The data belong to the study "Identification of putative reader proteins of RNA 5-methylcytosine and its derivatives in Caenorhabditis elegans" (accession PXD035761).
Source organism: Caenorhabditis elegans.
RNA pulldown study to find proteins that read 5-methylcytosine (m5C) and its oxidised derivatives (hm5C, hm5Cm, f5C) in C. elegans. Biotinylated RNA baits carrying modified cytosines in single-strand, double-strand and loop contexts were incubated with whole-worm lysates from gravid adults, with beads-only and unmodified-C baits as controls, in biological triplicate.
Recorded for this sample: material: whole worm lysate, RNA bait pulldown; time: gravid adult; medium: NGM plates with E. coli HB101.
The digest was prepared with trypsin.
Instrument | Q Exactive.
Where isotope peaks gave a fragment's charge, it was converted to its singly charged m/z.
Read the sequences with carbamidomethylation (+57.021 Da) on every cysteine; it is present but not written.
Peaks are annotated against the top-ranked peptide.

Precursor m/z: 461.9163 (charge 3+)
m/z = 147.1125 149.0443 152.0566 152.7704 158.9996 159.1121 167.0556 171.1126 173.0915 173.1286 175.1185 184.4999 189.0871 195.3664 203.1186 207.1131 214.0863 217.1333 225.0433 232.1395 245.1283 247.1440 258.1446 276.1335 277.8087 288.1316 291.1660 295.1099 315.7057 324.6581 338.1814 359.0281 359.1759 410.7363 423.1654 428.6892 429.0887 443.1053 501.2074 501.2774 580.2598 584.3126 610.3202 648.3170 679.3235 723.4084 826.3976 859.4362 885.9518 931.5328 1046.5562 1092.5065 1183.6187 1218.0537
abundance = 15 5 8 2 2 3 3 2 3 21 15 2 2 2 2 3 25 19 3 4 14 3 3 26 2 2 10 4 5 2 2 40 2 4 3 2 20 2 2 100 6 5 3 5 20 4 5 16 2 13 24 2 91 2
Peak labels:
ion	m/z
y1	175.1185
y5^2	315.7057
y8	931.5328
y9	1046.5562
y10	1183.6187
b3	338.1814
a2	173.1286
Possible identities: {"SLHDSVDRIVSR": 0.90}
Calculated monoisotopic mass: 1382.7266 Da | Precursor mass error: +0.3 ppm | Intensity explained: 29% | Bond coverage: 5 of 11 | Observed mass: 1382.727 Da | Residues whose order the peaks leave open: S1-L2, S5-D7, R8-S11